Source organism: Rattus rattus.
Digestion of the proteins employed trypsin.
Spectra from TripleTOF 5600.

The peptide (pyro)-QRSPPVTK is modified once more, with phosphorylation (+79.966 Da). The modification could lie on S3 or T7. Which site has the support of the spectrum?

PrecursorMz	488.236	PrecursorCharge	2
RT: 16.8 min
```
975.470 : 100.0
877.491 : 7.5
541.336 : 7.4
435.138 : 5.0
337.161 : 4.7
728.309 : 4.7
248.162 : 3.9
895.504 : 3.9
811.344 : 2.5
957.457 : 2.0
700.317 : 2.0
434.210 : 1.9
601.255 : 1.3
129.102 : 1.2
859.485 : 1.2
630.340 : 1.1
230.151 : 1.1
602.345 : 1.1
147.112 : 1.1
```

The location is S3: (pyro)-QRS(ph)PPVTK. The ion evidence from b3 at 435.138, y5 at 541.336 and b6 at 728.309 matches a modified S3 and not a modification on T7.

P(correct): 99%
Peaks accounted for: p (975.470) | y5 (541.336) | b3 (435.138) | b3-H3PO4 (337.161) | b6 (728.309) | y2 (248.162) | b7-H2O (811.344) | a6 (700.317) | b4-H3PO4 (434.210) | y1-H2O (129.102) | b6-H3PO4 (630.340) | y2-H2O (230.151) | y1 (147.112)